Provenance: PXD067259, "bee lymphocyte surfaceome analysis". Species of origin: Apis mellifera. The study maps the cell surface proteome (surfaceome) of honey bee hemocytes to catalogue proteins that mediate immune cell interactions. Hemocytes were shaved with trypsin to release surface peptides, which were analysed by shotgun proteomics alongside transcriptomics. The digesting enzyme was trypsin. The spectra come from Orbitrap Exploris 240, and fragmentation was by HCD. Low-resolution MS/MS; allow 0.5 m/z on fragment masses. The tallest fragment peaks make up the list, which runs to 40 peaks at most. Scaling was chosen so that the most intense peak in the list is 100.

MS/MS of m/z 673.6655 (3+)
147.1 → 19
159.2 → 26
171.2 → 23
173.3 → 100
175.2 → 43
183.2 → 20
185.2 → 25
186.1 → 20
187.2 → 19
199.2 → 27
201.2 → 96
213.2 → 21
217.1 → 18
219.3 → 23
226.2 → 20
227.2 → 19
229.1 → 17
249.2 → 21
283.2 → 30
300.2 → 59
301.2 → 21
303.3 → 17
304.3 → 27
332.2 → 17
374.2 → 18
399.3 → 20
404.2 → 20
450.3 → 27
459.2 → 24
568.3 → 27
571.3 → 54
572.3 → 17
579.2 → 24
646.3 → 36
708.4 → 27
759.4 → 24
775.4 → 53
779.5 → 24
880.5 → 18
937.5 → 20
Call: SLVVFYGSQTGTAEEFAGR - 99%
Chemical formula: C90H135N23O30; Calculated mass: 2017.9745 Da; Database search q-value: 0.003; Organism: Apis mellifera; Measured neutral mass: 2017.975 Da; Residues whose order the peaks leave open: S1-L2, F5-T10, A17-G18
Assigned peaks: y1 +R = 175.2 | y3 +AG = 303.3 | y4 +F = 450.3 | y5 +E = 579.2 | y6 +E = 708.4 | y7 +A = 779.5 | y8 +T = 880.5 | y9 +G = 937.5 | b2 +SL = 201.2 | b3 +V = 300.2 | b4 +V = 399.3 | b2-H2O = 183.2 | a2 = 173.3